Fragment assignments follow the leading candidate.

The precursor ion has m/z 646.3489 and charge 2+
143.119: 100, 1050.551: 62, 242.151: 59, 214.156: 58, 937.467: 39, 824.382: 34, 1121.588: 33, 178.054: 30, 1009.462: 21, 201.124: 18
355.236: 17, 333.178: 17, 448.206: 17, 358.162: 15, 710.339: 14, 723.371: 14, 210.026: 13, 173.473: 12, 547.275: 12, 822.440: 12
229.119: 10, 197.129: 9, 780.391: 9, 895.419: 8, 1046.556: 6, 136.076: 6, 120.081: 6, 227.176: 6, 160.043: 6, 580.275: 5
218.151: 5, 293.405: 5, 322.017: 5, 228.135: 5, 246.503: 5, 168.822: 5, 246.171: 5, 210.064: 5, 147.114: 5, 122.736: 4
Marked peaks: a1 at 143.119 | y9 at 1050.551 | b2 at 242.151 | a2 at 214.156 | y8 at 937.467 | y7 at 824.382 | y10 at 1121.588 | b3 at 355.236 | y3 at 333.178 | y4 at 448.206 | y6 at 710.339 | y5 at 547.275 | immonium Y at 136.076 | LL internal at 227.176 | LN internal at 228.135 | y1 at 147.114
ID: [Carbamidomethyl]-IALLNYVDGEK
Posterior probability: 0.85
Modifications: carbamidomethylation on the N-terminus | Elemental formula: C58H94N14O19 | Monoisotopic mass: 1290.6820 Da | Share of listed intensity explained: 68% | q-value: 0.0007 | Source protein: Large ribosomal subunit protein uL2 (rplB, Q1Q135) | Residues: 91-101 | Taxon: Kuenenia stuttgartiensis | Neutral mass: 1290.683 Da | Stretches of unproven order: G9-E10

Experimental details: The sample analysed here came from Candidatus Kuenenia stuttgartensis. Experimental condition: run type: fraction series; strain: CSTR1; material: cell extract; extract: size exclusion fraction F4 (0.5 mL); fraction: F4. Digestion: trypsin. These are HCD spectra acquired on Orbitrap Fusion.